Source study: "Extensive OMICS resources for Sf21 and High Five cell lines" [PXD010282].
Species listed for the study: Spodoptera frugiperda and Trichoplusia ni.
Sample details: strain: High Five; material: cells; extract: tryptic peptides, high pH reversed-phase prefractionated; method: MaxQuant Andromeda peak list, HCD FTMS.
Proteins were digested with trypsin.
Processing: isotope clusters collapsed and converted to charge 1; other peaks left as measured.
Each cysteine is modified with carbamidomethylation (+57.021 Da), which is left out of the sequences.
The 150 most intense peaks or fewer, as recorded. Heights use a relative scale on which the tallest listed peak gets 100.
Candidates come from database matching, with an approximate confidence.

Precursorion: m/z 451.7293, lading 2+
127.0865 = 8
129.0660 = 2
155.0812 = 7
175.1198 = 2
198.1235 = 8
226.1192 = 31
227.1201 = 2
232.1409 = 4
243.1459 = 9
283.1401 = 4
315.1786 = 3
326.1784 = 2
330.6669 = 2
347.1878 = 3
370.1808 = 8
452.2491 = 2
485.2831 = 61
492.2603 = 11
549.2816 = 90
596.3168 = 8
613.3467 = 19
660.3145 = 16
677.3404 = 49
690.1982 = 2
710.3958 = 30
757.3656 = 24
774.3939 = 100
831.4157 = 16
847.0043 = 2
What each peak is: 175.1198 is y1; 232.1409 is y2; 492.2603 is y4; 549.2816 is y5; 677.3404 is y6; 774.3939 is y7; 831.4157 is y8; 129.0660 is b2; 226.1192 is b3; 315.1786 is y3-CH4SO; 485.2831 is y5-CH4SO; 613.3467 is y6-CH4SO; 660.3145 is y6-NH3; 710.3958 is y7-CH4SO; 757.3656 is y7-NH3; 198.1235 is a3; 127.0865 is internal GP-CO; 155.0812 is internal GP; 283.1401 is internal GPQ; 227.1201 is b3 13C
Likeliest peptide: AGPQGLM(ox)GR - high
Mods: oxidation on M7
Formula: C36H63N13O12S
Precursor mass error: +0.1 ppm
Share of listed intensity explained: 93%
Bonds covered: 7 of 8
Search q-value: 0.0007
Source protein: Collagen alpha-1(IV) chain (LOC113501211, A0A7E5WD26)
Protein positions: 1486-1494
Species: Trichoplusia ni
Observed mass: 901.444 Da